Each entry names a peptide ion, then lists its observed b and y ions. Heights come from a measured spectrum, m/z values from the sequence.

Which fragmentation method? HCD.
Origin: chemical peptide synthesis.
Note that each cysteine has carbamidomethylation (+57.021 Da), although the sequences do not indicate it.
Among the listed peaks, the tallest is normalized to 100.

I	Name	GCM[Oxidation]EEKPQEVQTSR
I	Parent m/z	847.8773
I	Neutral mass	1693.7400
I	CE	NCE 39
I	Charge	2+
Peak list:
944.480: 100.0 "y8+"
218.059: 14.0 "b2+"
1072.575: 14.0 "y9+"
590.326: 12.0 "y5+"
847.427: 8.0 "y7+"
1201.617: 8.0 "y10+"
175.119: 7.0 "y1+"
719.368: 7.0 "y6+"
491.257: 6.0 "y4+"
363.199: 5.0 "y3+"
365.095: 5.0 "b3+"
262.151: 4.0 "y2+"
472.743: 4.0 "y8++"
1330.660: 4.0 "y11+"
536.791: 3.0 "y9++"
494.137: 2.0 "b4+"
$$$$

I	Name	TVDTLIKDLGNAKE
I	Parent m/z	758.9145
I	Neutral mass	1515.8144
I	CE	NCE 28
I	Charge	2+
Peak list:
658.856: 100.0 "y12++"
276.155: 88.9 "y2+"
201.123: 77.8 "b2+"
874.463: 77.8 "y8+"
601.343: 66.7 "y11++"
987.547: 66.7 "y9+"
316.150: 55.6 "b3+"
417.198: 55.6 "b4+"
530.282: 55.6 "b5+"
631.341: 55.6 "y6+"
746.368: 44.4 "y7+"
1316.706: 44.4 "y12+"
518.257: 33.3 "y5+"
886.488: 33.3 "b8+"
1241.674: 33.3 "b12+"
347.193: 22.2 "y3+"
643.366: 22.2 "b6+"
1100.631: 22.2 "y10+"
1170.636: 22.2 "b11+"
461.235: 11.1 "y4+"
685.388: 11.1 "b13++"
708.391: 11.1 "y13++"
999.572: 11.1 "b9+"
1201.679: 11.1 "y11+"
$$$$

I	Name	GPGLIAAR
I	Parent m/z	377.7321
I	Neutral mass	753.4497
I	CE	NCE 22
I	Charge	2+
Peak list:
430.277: 100.0 "y4+"
600.383: 78.0 "y6+"
317.193: 40.0 "y3+"
349.221: 37.0 "y7++"
155.081: 25.0 "b2+"
325.187: 24.0 "b4+"
212.103: 21.0 "b3+"
543.361: 16.0 "y5+"
438.271: 10.0 "b5+"
246.156: 5.0 "y2+"
175.119: 4.0 "y1+"
509.308: 1.0 "b6+"
$$$$

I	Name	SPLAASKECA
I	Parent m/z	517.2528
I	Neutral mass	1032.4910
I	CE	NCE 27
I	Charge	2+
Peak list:
736.329: 100.0 "y7+"
665.292: 84.0 "y6+"
185.092: 68.0 "b2+"
849.413: 50.0 "y8+"
298.176: 45.0 "b3+"
473.737: 42.0 "y9++"
594.255: 39.0 "y5+"
369.213: 32.0 "b4+"
507.223: 10.0 "y4+"
440.250: 9.0 "b5+"
250.086: 8.0 "y2+"
472.729: 5.0 "b9++"
784.420: 5.0 "b8+"
$$$$

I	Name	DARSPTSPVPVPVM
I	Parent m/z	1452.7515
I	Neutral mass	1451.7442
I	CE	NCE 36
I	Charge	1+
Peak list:
1337.725: 100.0 "y13+"
346.180: 71.0 "y3+"
542.301: 38.0 "y5+"
430.204: 33.0 "b4+"
343.172: 30.0 "b3+"
911.458: 14.0 "b9+"
738.422: 13.0 "y7+"
628.305: 12.0 "b6+"
1107.579: 12.0 "b11+"
715.337: 10.0 "b7+"
1303.700: 10.0 "b13+"
1023.554: 7.0 "y10+"
1266.688: 7.0 "y12+"
1110.586: 5.0 "y11+"
825.454: 4.0 "y8+"
445.248: 3.0 "y4+"
249.127: 2.0 "y2+"
187.071: 1.0 "b2+"
641.369: 1.0 "y6+"
812.390: 1.0 "b8+"
1008.511: 1.0 "b10+"
$$$$

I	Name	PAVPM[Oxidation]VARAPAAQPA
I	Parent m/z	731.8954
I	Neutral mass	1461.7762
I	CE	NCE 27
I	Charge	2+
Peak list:
187.108: 100.0 "y2+"
638.845: 61.0 "b13++"
1195.625: 49.5 "y12+"
268.166: 47.4 "b3+"
169.097: 46.3 "b2+"
598.316: 45.3 "y12++"
1276.683: 40.0 "b13+"
1148.625: 9.5 "b12+"
909.497: 7.4 "b9+"
554.293: 5.3 "y6+"
647.850: 5.3 "y13++"
852.469: 5.3 "y9+"
574.816: 4.2 "b12++"
315.166: 3.2 "y3+"
687.372: 3.2 "b14++"
512.254: 2.1 "b5+"
611.322: 2.1 "b6+"
781.432: 2.1 "y8+"
838.460: 2.1 "b8+"
951.537: 2.1 "y10+"
1077.587: 2.1 "b11+"
1098.572: 2.1 "y11+"
$$$$

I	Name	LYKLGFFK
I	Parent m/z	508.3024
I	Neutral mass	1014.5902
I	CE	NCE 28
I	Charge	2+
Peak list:
739.450: 100.0 "y6+"
611.355: 61.0 "y5+"
147.113: 48.0 "y1+"
902.513: 44.0 "y7+"
498.271: 27.0 "y4+"
451.760: 24.0 "y7++"
370.229: 18.0 "y6++"
294.181: 16.0 "y2+"
277.155: 15.0 "b2+"
722.424: 10.0 "b6+"
$$$$

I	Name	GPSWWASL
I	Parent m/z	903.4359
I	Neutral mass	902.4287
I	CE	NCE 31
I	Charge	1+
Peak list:
242.114: 100.0 "b3+"
428.193: 68.8 "b4+"
155.081: 62.5 "b2+"
685.309: 54.2 "b6+"
614.272: 52.1 "b5+"
219.134: 43.8 "y2+"
476.250: 43.8 "y4+"
$$$$

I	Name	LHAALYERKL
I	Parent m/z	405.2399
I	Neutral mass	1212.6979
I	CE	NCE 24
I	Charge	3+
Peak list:
482.285: 100.0 "y8++"
251.150: 68.1 "b2+"
550.814: 66.0 "y9++"
393.224: 19.2 "b4+"
411.248: 19.2 "y6++"
446.766: 17.0 "y7++"
545.341: 17.0 "y4+"
708.404: 14.9 "y5+"
208.653: 12.8 "y3++"
354.706: 12.8 "y5++"
506.309: 12.8 "b5+"
322.187: 8.5 "b3+"
416.298: 8.5 "y3+"
132.102: 6.4 "y1+"
541.809: 6.4 "b9++"
821.488: 4.3 "y6+"
892.525: 2.1 "y7+"
$$$$